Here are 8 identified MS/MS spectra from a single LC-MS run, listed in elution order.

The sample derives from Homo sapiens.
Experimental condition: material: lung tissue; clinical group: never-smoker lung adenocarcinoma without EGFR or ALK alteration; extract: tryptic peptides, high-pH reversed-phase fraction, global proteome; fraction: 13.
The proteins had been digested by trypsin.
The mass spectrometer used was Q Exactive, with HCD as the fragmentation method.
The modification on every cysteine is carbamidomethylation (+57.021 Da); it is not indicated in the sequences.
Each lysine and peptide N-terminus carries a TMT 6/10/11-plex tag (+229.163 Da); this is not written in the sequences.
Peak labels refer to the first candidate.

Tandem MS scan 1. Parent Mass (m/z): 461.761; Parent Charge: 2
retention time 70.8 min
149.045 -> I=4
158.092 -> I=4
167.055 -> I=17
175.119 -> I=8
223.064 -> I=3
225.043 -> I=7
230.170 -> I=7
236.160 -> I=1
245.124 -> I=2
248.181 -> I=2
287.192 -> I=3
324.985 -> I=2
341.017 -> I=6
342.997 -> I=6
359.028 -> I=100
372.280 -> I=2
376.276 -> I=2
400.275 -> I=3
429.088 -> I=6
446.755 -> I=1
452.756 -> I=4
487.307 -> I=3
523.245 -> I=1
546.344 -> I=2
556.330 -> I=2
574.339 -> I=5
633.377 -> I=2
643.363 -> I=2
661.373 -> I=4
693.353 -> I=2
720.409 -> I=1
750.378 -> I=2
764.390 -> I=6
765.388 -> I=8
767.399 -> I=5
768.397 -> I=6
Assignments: y1+ at 175.119, y5+ at 523.245, b1+ at 287.192, b2+ at 400.275, b3+ at 487.307, b4+ at 574.339, b5+ at 661.373, y1-NH3+ at 158.092, y2-NH3+ at 245.124, b4-H2O+ at 556.330, b5-H2O+ at 643.363, a2+ at 372.280, a4+ at 546.344, a5+ at 633.377, parent-H2O++ at 452.756, intact tag at 230.170
Proposed sequence: GLSSSSR
Confidence in the match: secure
Other contenders: none
Organism: Homo sapiens

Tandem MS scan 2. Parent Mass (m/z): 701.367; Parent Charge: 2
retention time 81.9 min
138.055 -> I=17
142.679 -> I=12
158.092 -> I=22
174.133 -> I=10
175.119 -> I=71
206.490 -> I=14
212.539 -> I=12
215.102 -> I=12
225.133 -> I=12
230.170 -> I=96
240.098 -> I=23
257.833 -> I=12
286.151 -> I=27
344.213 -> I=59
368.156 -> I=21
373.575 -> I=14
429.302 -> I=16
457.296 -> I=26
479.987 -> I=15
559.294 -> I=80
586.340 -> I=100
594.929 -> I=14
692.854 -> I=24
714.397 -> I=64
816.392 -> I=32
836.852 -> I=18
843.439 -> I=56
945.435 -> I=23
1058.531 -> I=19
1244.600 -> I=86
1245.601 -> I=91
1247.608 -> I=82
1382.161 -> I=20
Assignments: y1+ at 175.119, y4+ at 559.294, y6+ at 816.392, y7+ at 945.435, b1+ at 344.213, b2+ at 457.296, b3+ at 586.340, b4+ at 714.397, b5+ at 843.439, y1-NH3+ at 158.092, y2-NH3+ at 286.151, a2+ at 429.302, parent-NH3++ at 692.854, intact tag at 230.170
Proposed sequence: NLEQEQQQR
Confidence in the match: secure
Other contenders: none
Organism: Homo sapiens

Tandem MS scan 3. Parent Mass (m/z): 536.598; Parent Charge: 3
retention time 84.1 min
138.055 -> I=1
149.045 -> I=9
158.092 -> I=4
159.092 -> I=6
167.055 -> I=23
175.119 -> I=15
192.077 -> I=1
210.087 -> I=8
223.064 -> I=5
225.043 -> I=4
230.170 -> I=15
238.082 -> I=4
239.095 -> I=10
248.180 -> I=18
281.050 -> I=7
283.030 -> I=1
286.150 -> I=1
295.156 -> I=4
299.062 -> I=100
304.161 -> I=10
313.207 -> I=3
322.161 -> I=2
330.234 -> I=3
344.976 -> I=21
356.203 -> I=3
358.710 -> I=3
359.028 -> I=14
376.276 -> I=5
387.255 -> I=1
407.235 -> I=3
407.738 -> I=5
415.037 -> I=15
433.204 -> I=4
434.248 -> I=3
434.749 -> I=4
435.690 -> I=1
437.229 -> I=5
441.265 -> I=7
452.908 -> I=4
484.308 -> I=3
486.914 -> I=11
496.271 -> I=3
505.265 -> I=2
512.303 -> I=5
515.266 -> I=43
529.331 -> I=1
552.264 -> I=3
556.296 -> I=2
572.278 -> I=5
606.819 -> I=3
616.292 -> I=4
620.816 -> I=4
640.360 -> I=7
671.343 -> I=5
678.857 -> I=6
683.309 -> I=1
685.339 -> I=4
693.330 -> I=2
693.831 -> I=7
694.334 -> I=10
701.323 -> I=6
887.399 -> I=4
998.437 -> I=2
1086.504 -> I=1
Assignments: y1+ at 175.119, y2+ at 304.161, y3+ at 433.204, y4++ at 295.156, y8++ at 552.264, y9++ at 616.292, b2+ at 505.265, y1-NH3+ at 158.092, y2-H2O+ at 286.150, y4-NH3+ at 572.278, y5-NH3+ at 701.323, y6-NH3+ at 887.399, y8-NH3+ at 1086.504, b2-CH4SO+ at 441.265, b3-CH4SO+ at 512.303, b4-CH4SO+ at 640.360, parent-CH4SO+++ at 515.266, W immonium at 159.092, intact tag at 230.170
Proposed sequence: M(ox)QAQWEREER
Confidence in the match: probable
Other contenders: none
Organism: Homo sapiens

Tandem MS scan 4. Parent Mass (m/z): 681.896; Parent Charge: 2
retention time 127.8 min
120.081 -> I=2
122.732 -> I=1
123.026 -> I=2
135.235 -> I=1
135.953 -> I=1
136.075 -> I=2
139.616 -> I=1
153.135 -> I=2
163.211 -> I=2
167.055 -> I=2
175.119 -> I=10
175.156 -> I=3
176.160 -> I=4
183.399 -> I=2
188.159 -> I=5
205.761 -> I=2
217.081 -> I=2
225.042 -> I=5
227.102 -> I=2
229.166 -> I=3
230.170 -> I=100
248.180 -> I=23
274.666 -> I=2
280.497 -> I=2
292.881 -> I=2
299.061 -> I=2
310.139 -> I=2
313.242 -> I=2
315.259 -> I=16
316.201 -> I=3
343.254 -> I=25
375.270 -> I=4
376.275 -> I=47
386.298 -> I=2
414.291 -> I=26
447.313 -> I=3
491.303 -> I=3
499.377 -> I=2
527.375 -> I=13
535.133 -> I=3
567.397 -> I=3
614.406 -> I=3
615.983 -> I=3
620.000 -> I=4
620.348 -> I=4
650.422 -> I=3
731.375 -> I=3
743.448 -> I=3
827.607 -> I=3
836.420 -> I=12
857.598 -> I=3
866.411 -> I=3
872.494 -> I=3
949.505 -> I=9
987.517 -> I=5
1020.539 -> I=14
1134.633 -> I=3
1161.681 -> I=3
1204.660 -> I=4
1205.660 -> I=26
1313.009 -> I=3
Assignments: y1+ at 376.275, y2+ at 491.303, y3+ at 620.348, y5+ at 836.420, y6+ at 949.505, y7+ at 1020.539, b1+ at 343.254, b2+ at 414.291, b3+ at 527.375, b4+ at 614.406, b5+ at 743.448, b6+ at 872.494, b7+ at 987.517, y4-H2O+ at 731.375, a1+ at 315.259, a2+ at 386.298, a3+ at 499.377, internal SE at 217.081, intact tag at 230.170
Proposed sequence: LALSEEDK
Confidence in the match: secure
Other contenders: none
Organism: Homo sapiens

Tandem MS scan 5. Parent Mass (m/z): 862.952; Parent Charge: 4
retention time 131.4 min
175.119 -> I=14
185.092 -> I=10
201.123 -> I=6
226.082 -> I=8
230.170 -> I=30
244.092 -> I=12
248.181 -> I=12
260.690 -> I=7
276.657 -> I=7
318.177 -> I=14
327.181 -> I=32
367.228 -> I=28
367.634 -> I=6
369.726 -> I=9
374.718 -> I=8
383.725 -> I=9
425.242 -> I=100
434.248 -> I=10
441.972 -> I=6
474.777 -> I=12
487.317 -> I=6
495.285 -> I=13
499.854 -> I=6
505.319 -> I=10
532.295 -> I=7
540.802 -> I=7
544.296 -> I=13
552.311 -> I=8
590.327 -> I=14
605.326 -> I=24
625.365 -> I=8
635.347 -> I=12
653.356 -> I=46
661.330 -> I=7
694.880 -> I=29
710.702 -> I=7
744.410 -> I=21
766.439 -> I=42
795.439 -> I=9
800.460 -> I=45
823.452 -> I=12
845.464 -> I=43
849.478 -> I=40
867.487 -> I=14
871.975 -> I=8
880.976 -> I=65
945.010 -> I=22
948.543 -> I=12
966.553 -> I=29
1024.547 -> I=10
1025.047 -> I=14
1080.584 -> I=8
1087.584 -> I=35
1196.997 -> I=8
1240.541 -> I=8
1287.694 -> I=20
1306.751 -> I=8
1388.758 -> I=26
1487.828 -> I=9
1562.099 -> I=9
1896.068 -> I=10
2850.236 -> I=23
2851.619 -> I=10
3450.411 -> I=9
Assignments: y1+ at 175.119, y5+ at 590.327, y7+ at 800.460, b1+ at 367.228, b2+ at 495.285, b3+ at 552.311, b3++ at 276.657, b4+ at 653.356, b4++ at 327.181, b5+ at 766.439, b5++ at 383.725, b6+ at 867.487, b6++ at 434.248, b7+ at 966.553, b8++ at 540.802, b9++ at 605.326, y10-CH4SO+ at 1087.584, y13-CH4SO+ at 1388.758, b4-H2O+ at 635.347, b4-H2O++ at 318.177, b5-H2O++ at 374.718, b6-H2O+ at 849.478, b6-H2O++ at 425.242, b7-H2O+ at 948.543, b7-H2O++ at 474.777, b8-NH3++ at 532.295, b10-NH3++ at 661.330, a4+ at 625.365, internal TV at 201.123, internal NE-H2O at 226.082, internal NE at 244.092, intact tag at 230.170
Proposed sequence: HQGTITVNEEGTQATTVTTVGFM(ox)PLSTQVR
Confidence in the match: probable
Other contenders: none
Organism: Homo sapiens

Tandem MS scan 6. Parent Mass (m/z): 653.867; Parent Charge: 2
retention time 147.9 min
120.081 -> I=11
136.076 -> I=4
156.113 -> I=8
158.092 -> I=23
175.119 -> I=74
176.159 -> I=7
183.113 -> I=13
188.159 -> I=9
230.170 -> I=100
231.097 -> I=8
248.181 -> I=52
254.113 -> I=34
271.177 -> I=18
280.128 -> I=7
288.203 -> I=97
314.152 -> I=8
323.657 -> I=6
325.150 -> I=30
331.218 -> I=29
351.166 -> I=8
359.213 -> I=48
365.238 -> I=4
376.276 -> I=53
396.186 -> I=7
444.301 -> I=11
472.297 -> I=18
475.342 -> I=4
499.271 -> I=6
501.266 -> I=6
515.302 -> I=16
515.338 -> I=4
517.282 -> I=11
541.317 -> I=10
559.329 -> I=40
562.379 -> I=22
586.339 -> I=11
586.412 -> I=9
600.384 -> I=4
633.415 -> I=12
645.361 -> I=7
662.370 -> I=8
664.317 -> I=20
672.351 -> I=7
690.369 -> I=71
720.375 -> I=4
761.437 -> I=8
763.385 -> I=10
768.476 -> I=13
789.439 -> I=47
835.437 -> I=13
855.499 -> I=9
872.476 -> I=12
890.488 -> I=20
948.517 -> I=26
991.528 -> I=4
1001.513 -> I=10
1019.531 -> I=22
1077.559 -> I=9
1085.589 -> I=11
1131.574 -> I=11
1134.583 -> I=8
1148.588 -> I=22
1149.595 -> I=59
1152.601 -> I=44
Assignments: y1+ at 175.119, y2+ at 288.203, y7+ at 835.437, y8+ at 948.517, b1+ at 359.213, b2+ at 472.297, b3+ at 559.329, b4+ at 690.369, b5+ at 789.439, b6+ at 890.488, b7+ at 1019.531, y1-NH3+ at 158.092, y2-NH3+ at 271.177, y4-NH3+ at 501.266, b3-H2O+ at 541.317, b6-H2O+ at 872.476, b7-H2O+ at 1001.513, a1+ at 331.218, a2+ at 444.301, a4+ at 662.370, a7+ at 991.528, internal TE at 231.097, intact tag at 230.170
Proposed sequence: ELSMVTELR
Confidence in the match: secure
Other contenders: none
Organism: Homo sapiens

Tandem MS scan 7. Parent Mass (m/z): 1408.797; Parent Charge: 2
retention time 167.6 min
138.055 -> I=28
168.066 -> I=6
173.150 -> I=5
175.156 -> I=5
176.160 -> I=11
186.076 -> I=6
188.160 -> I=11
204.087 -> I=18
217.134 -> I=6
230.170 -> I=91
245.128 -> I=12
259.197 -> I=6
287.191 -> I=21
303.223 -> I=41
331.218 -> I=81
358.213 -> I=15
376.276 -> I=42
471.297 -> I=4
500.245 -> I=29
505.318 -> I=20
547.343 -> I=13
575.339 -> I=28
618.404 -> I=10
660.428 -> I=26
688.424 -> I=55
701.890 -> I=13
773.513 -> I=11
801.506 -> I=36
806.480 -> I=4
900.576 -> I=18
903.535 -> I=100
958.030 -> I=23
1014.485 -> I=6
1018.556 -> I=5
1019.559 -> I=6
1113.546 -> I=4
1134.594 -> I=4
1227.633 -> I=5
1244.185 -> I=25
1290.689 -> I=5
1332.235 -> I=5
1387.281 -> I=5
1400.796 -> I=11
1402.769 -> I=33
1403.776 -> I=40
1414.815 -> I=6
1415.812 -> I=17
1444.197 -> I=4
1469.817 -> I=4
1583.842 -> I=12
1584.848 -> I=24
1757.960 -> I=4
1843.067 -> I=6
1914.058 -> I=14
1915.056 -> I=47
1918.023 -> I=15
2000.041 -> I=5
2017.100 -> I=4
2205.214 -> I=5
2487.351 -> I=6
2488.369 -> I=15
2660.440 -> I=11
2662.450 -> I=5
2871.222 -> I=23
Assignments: y1+ at 376.276, y2+ at 505.318, y3+ at 618.404, y5+ at 806.480, y6+ at 903.535, y7+ at 1018.556, y10+ at 1402.769, y10++ at 701.890, b1+ at 331.218, b3+ at 575.339, b4+ at 688.424, b5+ at 801.506, b6+ at 900.576, b11+ at 1414.815, b15+ at 1914.058, a1+ at 303.223, a3+ at 547.343, a4+ at 660.428, a5+ at 773.513, internal PF-CO at 217.134, internal PF at 245.128, internal PFL at 358.213, internal PFLL at 471.297, internal DLRD at 500.245, intact tag at 230.170, y7+ iso1 at 1019.559, y10+ iso1 at 1403.776
Proposed sequence: TPFLLVGTQIDLRDDPSTIEK
Confidence in the match: secure
Other contenders: none
Organism: Homo sapiens

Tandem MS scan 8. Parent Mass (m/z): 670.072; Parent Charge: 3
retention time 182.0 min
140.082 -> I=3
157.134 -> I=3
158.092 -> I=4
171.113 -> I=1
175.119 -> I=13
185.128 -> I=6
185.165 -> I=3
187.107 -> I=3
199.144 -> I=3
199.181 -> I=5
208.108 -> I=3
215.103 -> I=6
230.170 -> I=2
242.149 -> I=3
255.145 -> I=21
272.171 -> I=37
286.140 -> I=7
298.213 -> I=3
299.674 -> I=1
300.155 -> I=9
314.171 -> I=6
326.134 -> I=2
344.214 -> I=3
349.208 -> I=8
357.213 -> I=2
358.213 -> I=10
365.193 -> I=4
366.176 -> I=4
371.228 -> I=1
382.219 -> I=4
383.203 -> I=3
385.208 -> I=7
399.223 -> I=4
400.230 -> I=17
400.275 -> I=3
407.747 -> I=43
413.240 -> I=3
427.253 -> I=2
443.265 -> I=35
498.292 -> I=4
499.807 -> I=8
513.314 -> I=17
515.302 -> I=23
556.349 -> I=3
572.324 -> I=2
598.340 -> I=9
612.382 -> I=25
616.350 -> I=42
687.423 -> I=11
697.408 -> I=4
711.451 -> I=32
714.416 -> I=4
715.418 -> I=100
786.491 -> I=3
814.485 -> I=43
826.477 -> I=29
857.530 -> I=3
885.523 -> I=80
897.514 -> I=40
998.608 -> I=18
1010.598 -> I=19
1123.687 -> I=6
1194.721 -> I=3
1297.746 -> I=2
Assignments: y1+ at 175.119, y2+ at 272.171, y3+ at 400.230, y4+ at 513.314, y5+ at 612.382, y6+ at 711.451, y7+ at 826.477, y8+ at 897.514, y9+ at 1010.598, y10+ at 1123.687, y11+ at 1194.721, b2+ at 400.275, b3+ at 515.302, b4+ at 616.350, b5+ at 715.418, b6+ at 814.485, b7+ at 885.523, b8+ at 998.608, b11+ at 1297.746, y1-NH3+ at 158.092, y2-NH3+ at 255.145, y3-H2O+ at 382.219, y3-NH3+ at 383.203, b4-H2O+ at 598.340, b5-H2O+ at 697.408, a5+ at 687.423, a6+ at 786.491, a7+ at 857.530, internal AL-CO at 157.134, internal VA at 171.113, internal AL at 185.128, internal DV-CO at 187.107, internal VV at 199.144, internal DV at 215.103, internal LQ at 242.149, internal ADV at 286.140, internal ALL at 298.213, internal LAD at 300.155, internal DVV at 314.171, internal TVVA at 371.228, internal ADVV at 385.208, internal LADV at 399.223, internal LLAD at 413.240, internal DVVL at 427.253, intact tag at 230.170
Proposed sequence: GLDTVVALLADVVLQPR
Confidence in the match: secure
Other contenders: none
Organism: Homo sapiens